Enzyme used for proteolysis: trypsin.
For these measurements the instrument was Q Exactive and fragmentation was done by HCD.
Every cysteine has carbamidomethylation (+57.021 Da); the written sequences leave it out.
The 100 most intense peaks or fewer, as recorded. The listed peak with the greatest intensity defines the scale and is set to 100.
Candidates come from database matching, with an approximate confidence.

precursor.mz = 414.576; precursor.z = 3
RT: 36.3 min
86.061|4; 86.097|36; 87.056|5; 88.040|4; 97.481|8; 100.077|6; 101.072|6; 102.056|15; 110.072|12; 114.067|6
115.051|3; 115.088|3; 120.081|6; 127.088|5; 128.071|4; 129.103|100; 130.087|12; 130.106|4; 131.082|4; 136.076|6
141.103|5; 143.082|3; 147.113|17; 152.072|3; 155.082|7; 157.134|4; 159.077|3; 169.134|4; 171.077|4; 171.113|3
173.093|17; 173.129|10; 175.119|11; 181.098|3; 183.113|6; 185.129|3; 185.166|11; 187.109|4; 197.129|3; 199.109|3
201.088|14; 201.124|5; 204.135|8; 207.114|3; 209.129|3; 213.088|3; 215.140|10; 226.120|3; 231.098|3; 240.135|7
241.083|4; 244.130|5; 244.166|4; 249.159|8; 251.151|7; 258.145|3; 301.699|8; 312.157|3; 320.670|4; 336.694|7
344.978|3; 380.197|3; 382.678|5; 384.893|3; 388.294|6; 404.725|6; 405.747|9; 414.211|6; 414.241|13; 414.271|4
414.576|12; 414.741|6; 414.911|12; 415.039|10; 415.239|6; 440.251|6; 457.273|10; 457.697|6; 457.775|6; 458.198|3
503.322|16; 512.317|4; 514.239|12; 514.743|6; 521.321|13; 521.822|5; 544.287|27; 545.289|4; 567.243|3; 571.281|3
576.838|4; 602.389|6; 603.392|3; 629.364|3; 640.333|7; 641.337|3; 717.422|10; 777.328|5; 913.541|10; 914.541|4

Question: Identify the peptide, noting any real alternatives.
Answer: AEKPVDVDKIK (prob. 0.99)

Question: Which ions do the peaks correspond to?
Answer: 86.097 (Imm-L/I), 88.040 (Imm-D), 102.056 (Imm-E), 129.103 (y1-H2O+), 130.087 (y1-NH3+), 130.106 (y1-H2O+ M+1), 147.113 (y1+), 173.093 (a2+), 201.088 (b2+), 301.699 (y5++), 312.157 (b3-NH3+), 320.670 (b6++), 388.294 (y3+), 414.576 (prec+++), 414.911 (prec+++ M+1), 440.251 (internal KPVD), 457.273 (y8++), 457.775 (y8++ M+1), 503.322 (y4+), 512.317 (y9-H2O++), 521.321 (y9++), 521.822 (y9++ M+1), 576.838 (y10-H2O++), 602.389 (y5+), 603.392 (y5+ M+1), 640.333 (b6+), 641.337 (b6+ M+1), 717.422 (y6+), 913.541 (y8+), 914.541 (y8+ M+1)

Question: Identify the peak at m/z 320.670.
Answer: You are looking at b6++ at m/z 320.670, which corresponds to the first 6 residues (AEKPVD), charge 2+.